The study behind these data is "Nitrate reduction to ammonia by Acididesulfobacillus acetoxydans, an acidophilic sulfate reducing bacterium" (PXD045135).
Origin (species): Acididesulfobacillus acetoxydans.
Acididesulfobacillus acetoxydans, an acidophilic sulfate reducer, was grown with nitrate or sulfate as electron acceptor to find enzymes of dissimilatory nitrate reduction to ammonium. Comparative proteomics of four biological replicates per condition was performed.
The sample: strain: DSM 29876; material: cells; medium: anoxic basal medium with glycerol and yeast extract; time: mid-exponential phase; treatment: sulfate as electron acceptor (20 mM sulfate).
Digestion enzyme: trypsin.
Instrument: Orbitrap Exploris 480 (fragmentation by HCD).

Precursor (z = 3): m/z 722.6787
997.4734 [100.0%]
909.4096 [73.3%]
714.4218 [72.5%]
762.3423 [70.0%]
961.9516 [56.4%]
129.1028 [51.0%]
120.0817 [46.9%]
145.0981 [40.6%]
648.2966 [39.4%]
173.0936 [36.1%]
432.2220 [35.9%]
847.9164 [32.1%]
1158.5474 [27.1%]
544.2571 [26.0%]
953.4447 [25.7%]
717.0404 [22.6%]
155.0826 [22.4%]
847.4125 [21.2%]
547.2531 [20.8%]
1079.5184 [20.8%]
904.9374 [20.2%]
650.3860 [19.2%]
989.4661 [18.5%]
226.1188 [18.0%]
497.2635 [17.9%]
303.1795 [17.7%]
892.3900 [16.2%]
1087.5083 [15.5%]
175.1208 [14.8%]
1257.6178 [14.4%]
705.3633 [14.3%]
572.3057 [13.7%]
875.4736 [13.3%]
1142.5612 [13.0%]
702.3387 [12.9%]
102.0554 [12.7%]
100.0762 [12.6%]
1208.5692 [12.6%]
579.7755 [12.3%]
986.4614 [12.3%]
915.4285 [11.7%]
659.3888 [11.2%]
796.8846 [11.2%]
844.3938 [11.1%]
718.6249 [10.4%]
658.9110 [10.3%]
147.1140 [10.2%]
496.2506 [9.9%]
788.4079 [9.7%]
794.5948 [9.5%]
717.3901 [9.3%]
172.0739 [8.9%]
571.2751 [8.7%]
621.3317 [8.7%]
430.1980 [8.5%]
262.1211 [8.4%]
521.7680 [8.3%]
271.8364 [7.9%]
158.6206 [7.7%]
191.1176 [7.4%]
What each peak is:
102.0554  Imm-E
120.0817  Imm-F
145.0981  a2
155.0826  b2-18
173.0936  b2
175.1208  y1
226.1188  b3-18
262.1211  int FN
303.1795  y3
430.1980  b8(2+)
432.2220  y4
544.2571  b10(2+)
547.2531  y5
579.7755  b11(2+)
648.2966  y6
762.3423  y7
796.8846  y14(2+)
847.4125  y15(2+)
847.9164  y15(2+) isotope
892.3900  y8-17
904.9374  y16(2+)
909.4096  y8
953.4447  y17-17(2+)
961.9516  y17(2+)
997.4734  y18(2+)
1079.5184  y10
1087.5083  b10
1158.5474  b11
1208.5692  y11
1257.6178  b12
Likeliest peptide: ATANDTERVEAVFNTDEGAR
Reliability: 0.99
Alternatives: none close
Mods: none
Mass error: +7.3 ppm
Backbone bonds with an ion: 16 of 19
Organism: Acididesulfobacillus acetoxydans
Order not shown by the fragments: A1-T2, E7-R8, G18-A19